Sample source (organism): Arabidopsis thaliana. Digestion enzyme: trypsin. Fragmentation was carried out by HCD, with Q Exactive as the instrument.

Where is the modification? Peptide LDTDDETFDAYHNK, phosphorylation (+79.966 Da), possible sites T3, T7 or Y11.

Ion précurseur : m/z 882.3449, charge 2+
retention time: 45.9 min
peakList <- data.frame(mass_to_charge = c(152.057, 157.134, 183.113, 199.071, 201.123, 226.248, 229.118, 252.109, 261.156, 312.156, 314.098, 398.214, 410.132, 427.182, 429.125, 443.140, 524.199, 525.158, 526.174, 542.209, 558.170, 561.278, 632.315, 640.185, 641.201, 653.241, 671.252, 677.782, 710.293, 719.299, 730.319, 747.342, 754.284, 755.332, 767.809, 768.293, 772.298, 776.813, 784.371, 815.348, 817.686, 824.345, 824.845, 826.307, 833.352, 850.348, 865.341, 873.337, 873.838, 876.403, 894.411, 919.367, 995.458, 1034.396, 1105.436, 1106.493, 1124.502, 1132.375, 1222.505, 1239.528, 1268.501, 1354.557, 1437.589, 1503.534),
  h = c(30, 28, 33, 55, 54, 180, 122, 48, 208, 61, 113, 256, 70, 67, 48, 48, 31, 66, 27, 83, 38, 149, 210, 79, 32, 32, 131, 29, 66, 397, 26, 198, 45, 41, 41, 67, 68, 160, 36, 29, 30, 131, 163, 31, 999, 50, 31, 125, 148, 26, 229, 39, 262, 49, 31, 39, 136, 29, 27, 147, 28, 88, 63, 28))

Supporting ion data: y8 at 995.458, y9 at 1124.502 and y10 at 1239.528. Fit: T3, not T7. The modification must be on T3, not on Y11, to fit y5 at 632.315, y7 at 894.411 and y8 at 995.458. site: T3 | peptide: LDT(ph)DDETFDAYHNK.

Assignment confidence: confident
Matched peaks:
a2: 201.123
b2: 229.118
int HN: 252.109
y2: 261.156
b3-98: 312.156
y3: 398.214
b3: 410.132
b4-98: 427.182
b4: 525.158
b5-98: 542.209
y4: 561.278
y5: 632.315
b5: 640.185
b6-98: 671.252
y11^2: 677.782
y12-98^2: 719.299
y6-17: 730.319
y6: 747.342
y12^2: 768.293
b7-98: 772.298
y13-98^2: 776.813
parent-98^2: 833.352
parent-18^2: 873.337
parent-17^2: 873.838
y7-18: 876.403
y7: 894.411
b8-98: 919.367
y8: 995.458
b9-98: 1034.396
b10-98: 1105.436
y9-18: 1106.493
y9: 1124.502
b9: 1132.375
y10-17: 1222.505
y10: 1239.528
b11-98: 1268.501
y11: 1354.557
y12-98: 1437.589
b12: 1503.534